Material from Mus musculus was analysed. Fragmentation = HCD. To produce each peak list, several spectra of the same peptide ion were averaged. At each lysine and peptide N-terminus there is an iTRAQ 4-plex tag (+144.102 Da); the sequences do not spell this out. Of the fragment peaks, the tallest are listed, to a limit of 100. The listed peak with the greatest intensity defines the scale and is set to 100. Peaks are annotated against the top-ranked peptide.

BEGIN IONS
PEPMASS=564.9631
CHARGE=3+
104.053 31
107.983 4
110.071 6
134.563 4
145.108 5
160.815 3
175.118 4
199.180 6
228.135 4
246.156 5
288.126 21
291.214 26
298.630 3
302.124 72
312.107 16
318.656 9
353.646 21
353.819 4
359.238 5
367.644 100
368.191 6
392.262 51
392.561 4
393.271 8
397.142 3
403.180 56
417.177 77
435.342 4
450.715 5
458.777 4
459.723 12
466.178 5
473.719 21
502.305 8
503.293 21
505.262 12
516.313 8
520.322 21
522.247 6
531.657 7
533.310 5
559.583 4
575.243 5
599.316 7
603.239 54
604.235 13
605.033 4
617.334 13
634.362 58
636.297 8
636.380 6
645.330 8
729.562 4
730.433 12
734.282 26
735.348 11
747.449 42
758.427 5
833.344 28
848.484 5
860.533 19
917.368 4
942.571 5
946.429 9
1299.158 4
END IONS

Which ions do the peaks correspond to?
291.214 = y1 +K | 392.262 = y2 +T | 520.322 = y3 +Q | 634.362 = y4 +N | 747.449 = y5 +L | 860.533 = y6 +I | 312.107 = b1 +S(ph) | 466.178 = b3 +PG | 603.239 = b4 +H | 302.124 = b4(2+) | 734.282 = b5 +M | 367.644 = b5(2+) | 833.344 = b6 +V | 417.177 = b6(2+) | 946.429 = b7 +I | 473.719 = b7(2+) | 502.305 = y3-18 | 503.293 = y3-17 | 617.334 = y4-17 | 942.571 = y7-17 | 505.262 = b4-98 | 636.297 = b5-98 | 318.656 = b5-98(2+) | 575.243 = a4 | 228.135 = int(LN) | 522.247 = int(PGHMV) | 104.053 = imm(M) | 110.071 = imm(H) | 145.108 = whole tag | 393.271 = y2+i | 604.235 = b4+i

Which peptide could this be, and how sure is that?
S(ph)PGHMVILNQTK (confidence 0.99)

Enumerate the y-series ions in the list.
y1, y2, y3, y4, y5 and y6.

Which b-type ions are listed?
b1, b3, b4, b5, b6 and b7.

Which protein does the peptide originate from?
SAFB-like transcription modulator (Sltm, Q8CH25), residues 552 to 563.